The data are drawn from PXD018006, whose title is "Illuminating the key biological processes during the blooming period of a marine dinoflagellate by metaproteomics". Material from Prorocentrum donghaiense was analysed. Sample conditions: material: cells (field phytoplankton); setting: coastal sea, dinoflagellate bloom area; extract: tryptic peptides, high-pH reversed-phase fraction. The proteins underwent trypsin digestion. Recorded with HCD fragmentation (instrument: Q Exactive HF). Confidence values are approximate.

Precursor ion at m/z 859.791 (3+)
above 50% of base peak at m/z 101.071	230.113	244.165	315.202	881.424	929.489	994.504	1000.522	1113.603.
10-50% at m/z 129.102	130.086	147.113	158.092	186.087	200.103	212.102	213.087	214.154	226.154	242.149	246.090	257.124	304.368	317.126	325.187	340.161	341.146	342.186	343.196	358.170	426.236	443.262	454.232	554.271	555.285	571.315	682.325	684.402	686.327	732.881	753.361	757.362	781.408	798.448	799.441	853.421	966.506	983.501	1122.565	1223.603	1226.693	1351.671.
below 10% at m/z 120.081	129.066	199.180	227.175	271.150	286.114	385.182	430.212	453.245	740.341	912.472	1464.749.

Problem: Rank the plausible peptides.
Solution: ANRPDQAQLQTQLLAMNLQQAPK
Probability correct: 0.99
Alternative assignments: none

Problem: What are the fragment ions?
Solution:
101.071 Q immonium
129.102 y1-H2O
130.086 y1-NH3
147.113 y1
158.092 a2
186.087 b2
199.180 int. LL-CO
200.103 int. QA
212.102 int. QT-H2O
213.087 int. PD
214.154 int. QL-CO
226.154 y2-H2O
227.175 int. LL
230.113 int. QT
242.149 int. QL
244.165 y2
246.090 int. MN
257.124 int. QQ
271.150 int. NR
315.202 y3
317.126 int. AMN
325.187 int. LQT-H2O
340.161 int. QTQ-H2O
341.146 int. PDQ
342.186 b3
343.196 int. LQT
358.170 int. QTQ
426.236 y4-NH3
430.212 int. LAMN
443.262 y4
554.271 b5
571.315 y5
682.325 b6
684.402 y6
732.881 b13(2+)
753.361 b7
781.408 y7-NH3
798.448 y7
853.421 a8
881.424 b8
929.489 y8
966.506 a9
983.501 y9-NH3
994.504 b9
1000.522 y9
1113.603 y10
1122.565 b10
1223.603 b11
1226.693 y11
1351.671 b12
1464.749 b13

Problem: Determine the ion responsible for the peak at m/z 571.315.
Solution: The peak at m/z 571.315 is y5: the last 5 residues (QQAPK), charge 1+.